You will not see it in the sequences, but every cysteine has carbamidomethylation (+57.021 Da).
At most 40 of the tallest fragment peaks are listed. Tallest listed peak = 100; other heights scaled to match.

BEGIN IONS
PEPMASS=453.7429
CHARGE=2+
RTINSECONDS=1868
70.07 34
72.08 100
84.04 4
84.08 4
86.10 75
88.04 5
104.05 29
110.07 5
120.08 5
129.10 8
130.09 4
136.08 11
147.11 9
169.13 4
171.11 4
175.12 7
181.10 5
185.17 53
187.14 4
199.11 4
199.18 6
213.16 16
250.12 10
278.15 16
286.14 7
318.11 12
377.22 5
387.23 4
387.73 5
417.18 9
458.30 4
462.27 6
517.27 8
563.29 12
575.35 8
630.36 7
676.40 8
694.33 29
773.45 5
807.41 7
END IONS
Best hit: VLMGEVMK - 99%
Modified residues: none; Chemical formula: C39H71N9O11S2; Monoisotopic mass: 905.4714 Da; Mass error: -0.2 ppm; Explained intensity: 72%; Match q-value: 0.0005; Neutral mass: 905.471 Da
Labelled peaks: 72.08: imm(V); 86.10: imm(L/I); 185.17: a2; 104.05: imm(M); 694.33: y6; 213.16: b2; 278.15: y2; 318.11: internal-MGE; 563.29: y5; 417.18: internal-MGEV; 147.11: y1; 129.10: y1-H2O; 286.14: internal-GEV; 807.41: y7; 377.22: y3; 84.08: imm(K-NH3); 130.09: y1-NH3; 84.04: imm(E-H2O)
Another precursor seems to contribute: MPTISSIR (2+, m/z 452.75): 175.12: y1; 462.27: y4; 575.35: y5; 676.40: y6; 773.45: y7

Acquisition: enzyme=trypsin. Which fragmentation method? HCD.